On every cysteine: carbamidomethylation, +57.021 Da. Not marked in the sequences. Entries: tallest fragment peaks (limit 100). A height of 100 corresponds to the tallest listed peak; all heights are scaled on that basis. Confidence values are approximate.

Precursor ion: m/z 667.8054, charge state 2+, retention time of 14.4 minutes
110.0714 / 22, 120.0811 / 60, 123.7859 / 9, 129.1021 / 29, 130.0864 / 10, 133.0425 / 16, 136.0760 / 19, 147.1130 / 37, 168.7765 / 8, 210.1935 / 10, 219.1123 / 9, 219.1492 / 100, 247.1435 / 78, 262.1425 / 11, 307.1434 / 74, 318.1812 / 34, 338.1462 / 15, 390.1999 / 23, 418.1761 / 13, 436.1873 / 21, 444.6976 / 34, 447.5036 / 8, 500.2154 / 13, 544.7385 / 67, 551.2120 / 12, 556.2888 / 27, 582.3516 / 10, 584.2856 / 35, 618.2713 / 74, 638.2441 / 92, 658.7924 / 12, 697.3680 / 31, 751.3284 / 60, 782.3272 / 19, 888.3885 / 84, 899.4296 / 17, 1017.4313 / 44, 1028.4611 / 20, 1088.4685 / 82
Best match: VFAEHISDECK
P(correct): 0.99
Could also be: -
Monoisotopic mass: 1333.5973 Da
Error: -0.8 ppm
Share of listed intensity explained: 90%
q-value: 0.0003
Protein's organism: Homo sapiens
Measured neutral mass: 1333.596 Da
Specificity: one end was not made by the enzyme
Order not shown by the fragments: none
Fragment ions: immonium H (110.07), immonium F (120.08), y1-H2O (129.10), y1-NH3 (130.09), immonium C(cam) (133.04), y1 (147.11), internal FA (219.11), a2 (219.15), b2 (247.14), y2 (307.14), b3 (318.18), internal AEH (338.15), y3-H2O (418.18), y3 (436.19), y7 2+ (444.70), y8-H2O 2+ (500.22), y9 2+ (544.74), y4 (551.21), a5 (556.29), b5 (584.29), y10 2+ (618.27), y5 (638.24), b6 (697.37), y6 (751.33), y7 (888.39), b8 (899.43), y8 (1017.43), b9 (1028.46), y9 (1088.47)

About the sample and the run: The sample is from Homo sapiens. Sample details: material: cell lysate affinity pull-down. For digestion, trypsin was used. Acquisition details: instrument Q Exactive Plus, fragmentation HCD.